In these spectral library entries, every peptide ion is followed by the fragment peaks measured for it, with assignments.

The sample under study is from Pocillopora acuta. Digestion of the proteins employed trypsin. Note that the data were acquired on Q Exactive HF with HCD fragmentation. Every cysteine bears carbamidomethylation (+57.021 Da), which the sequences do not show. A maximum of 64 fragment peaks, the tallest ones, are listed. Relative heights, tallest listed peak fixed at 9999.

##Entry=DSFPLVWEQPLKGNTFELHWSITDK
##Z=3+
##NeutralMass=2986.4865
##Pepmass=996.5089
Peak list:
211.144, 8867 <internal PL>
212.104, 1527
263.105, 1798
272.172, 3119
304.115, 1607
310.213, 4964 <internal PLV>
325.187, 1501
332.124, 4628 <b3-H2O>
339.240, 1996 <internal PLK>
350.134, 1913 <b3>
363.188, 3146 <y3>
447.186, 3258 <b4>
476.273, 1464 <y4>
542.294, 4002
560.275, 1921 <b5>
563.304, 4993 <y5>
625.338, 2249 <internal PLVWE>
641.332, 1807 <b6-H2O>
659.342, 1434 <b6>
749.384, 5307 <y6>
753.392, 3487 <internal PLVWEQ>
838.424, 1852 <y14^2>
880.135, 3282 <y22^3>
880.463, 6189 <y22^3 13C>
886.445, 4635 <y7>
934.489, 1508 <y16-H2O^2>
939.487, 2708
943.496, 7798 <y16^2>
978.518, 1660
987.532, 1543
988.517, 1660
990.503, 1616 <precursor-H2O^3>
998.517, 2335 <y17-H2O^2>
999.013, 4676 <y17-NH3^2>
999.517, 7197 <y8>
1005.527, 1980
1007.529, 1690 <y17^2>
1063.528, 1786 <y18-NH3^2>
1072.049, 2736 <y18^2>
1072.550, 4142 <y18^2 13C>
1073.536, 1437
1092.538, 1801
1128.575, 2081 <y9>
1129.582, 2412 <y9 13C>
1136.683, 1440
1156.576, 2888 <y19-NH3^2>
1165.095, 9999 <y19^2>
1214.624, 5083 <y20^2>
1246.633, 1820
1248.647, 1570
1271.169, 1503 <y21^2>
1271.659, 3867
1275.636, 1996 <y10>
1310.705, 4520 <y22-H2O^2>
1311.180, 1525 <y22-NH3^2>
1319.690, 7242 <y22^2>
1348.673, 1438
1376.681, 1461 <y11>
1547.752, 5406 <y13>
1557.875, 3563
1675.843, 1583 <y14>
1885.995, 3963 <y16>
1886.975, 3845
1887.948, 1542
$$$$
Est. probability: 0.90

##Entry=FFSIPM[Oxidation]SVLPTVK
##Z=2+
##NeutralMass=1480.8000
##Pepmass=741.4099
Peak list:
102.055, 1466
110.072, 2610
120.081, 9999 <immonium F>
122.081, 901
129.102, 8344 <y1-H2O>
130.086, 1294 <y1-NH3>
136.076, 5361
141.102, 1318
143.118, 954
147.113, 2549 <y1>
155.082, 1036
157.134, 814
159.092, 1302
163.112, 1146
169.097, 2058
171.149, 1377
173.128, 1422
175.119, 3017
183.149, 1019
185.165, 2196
187.145, 759
199.144, 2004
199.180, 1257
200.140, 820
201.124, 1743
211.145, 1202
213.160, 2312
215.139, 1107
219.150, 801
227.176, 1077
228.135, 829
229.119, 779
240.134, 734
243.132, 1060
251.068, 737
267.149, 2988 <a2>
282.181, 1474
295.144, 2934 <b2>
298.213, 735
304.119, 917
364.166, 5141 <b3-H2O>
382.176, 3142 <b3>
383.186, 687
444.282, 3349 <y4>
494.281, 2822 <y9^2>
544.280, 793 <internal PM[Oxidation]SVL>
557.369, 876 <y5>
732.367, 710
743.461, 716 <y7>
744.355, 752
745.380, 1111
858.456, 1269
859.402, 750
923.560, 3759 <y9-CH4SO>
924.579, 1138
945.501, 1947
972.460, 763
987.556, 4516 <y9>
1016.535, 2355
1073.518, 1330
1106.645, 2142
1129.624, 1210
1186.585, 1047
1285.645, 698
$$$$
Est. probability: 0.99

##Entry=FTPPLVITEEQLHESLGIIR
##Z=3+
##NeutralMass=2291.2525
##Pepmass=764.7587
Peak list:
175.119, 830 <y1>
176.107, 1397
183.149, 953 <internal PL-CO>
185.165, 367 <internal LV-CO>
195.113, 258 <internal PP>
211.144, 1302 <internal PL>
213.160, 276 <internal LV>
215.139, 197 <internal IT>
221.128, 1379 <a2>
231.113, 200 <b2-H2O>
249.123, 657 <b2>
288.203, 224 <y2>
304.109, 315
308.197, 693 <internal PPL>
310.212, 1067 <internal PLV>
379.269, 397
395.302, 206
407.265, 1130 <internal PPLV>
458.310, 675 <y4>
462.767, 1318 <y8^2>
468.295, 406
519.310, 195 <y9^2>
520.351, 645 <internal PPLVI>
571.397, 357 <y5>
615.354, 275
621.400, 235 <internal PPLVIT>
629.346, 482
647.860, 319 <y11^2>
649.701, 1257 <y17^3>
658.425, 1920 <y6>
676.046, 338
682.052, 9999 <y18^3>
693.867, 644
712.384, 368 <y12^2>
725.391, 208
737.384, 294
750.440, 525
762.906, 1565 <y13^2>
787.468, 2619 <y7>
810.938, 206 <y14-NH3^2>
819.447, 2191 <y14^2>
822.439, 369
822.928, 222
853.458, 286
860.484, 250
861.465, 206
868.980, 2026 <y15^2>
879.481, 660
910.497, 311
924.526, 2616 <y8>
965.035, 205
965.549, 282
966.537, 422
974.050, 2013 <y17^2>
1007.541, 884
1022.576, 2350 <y18^2>
1037.615, 795 <y9>
1120.622, 691
1165.661, 504 <y10>
1294.705, 485 <y11>
1423.756, 398 <y12>
1524.808, 1002 <y13>
1526.785, 350
1637.885, 555 <y14>
$$$$
Est. probability: 0.99

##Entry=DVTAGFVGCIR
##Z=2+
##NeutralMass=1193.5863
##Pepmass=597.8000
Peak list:
84.045, 1341
84.082, 1526
86.097, 9999 <immonium L/I>
87.056, 441
101.071, 781
102.055, 1372
110.072, 1753
120.081, 5532 <immonium F>
129.102, 3347 <internal VG-CO>
130.087, 687
136.076, 4604
143.118, 547
145.097, 931 <internal TA-CO>
147.113, 1535
155.082, 396 <internal TA-H2O>
157.097, 438 <internal VG>
157.134, 407
159.092, 594
165.102, 1193
171.113, 383
173.092, 1985 <internal TA>
173.128, 964 <internal VT-CO>
175.119, 2428 <y1>
187.108, 4062 <a2>
191.118, 377
197.129, 444
199.181, 1262
201.087, 1556
201.123, 1137 <internal VT>
203.066, 400
215.103, 1876 <b2>
215.139, 1043
223.108, 493
227.175, 773
229.119, 456
230.114, 740 <internal TAG>
243.132, 648
274.188, 508
276.133, 1466 <internal AGF>
288.203, 400 <y2>
298.140, 1590 <b3-H2O>
304.116, 1047
316.151, 851 <b3>
369.176, 572 <b4-H2O>
505.255, 2193 <y4>
528.315, 635
582.334, 387
589.312, 743
604.324, 2241 <y5>
646.349, 409
692.371, 795
751.389, 991 <y6>
752.379, 1712
782.370, 568
807.404, 1460
808.412, 4809 <y7>
879.451, 2284 <y8>
881.422, 1078
920.484, 1597
966.485, 412
980.499, 1730 <y9>
986.495, 850
994.505, 1389
995.489, 799
$$$$
Est. probability: 0.99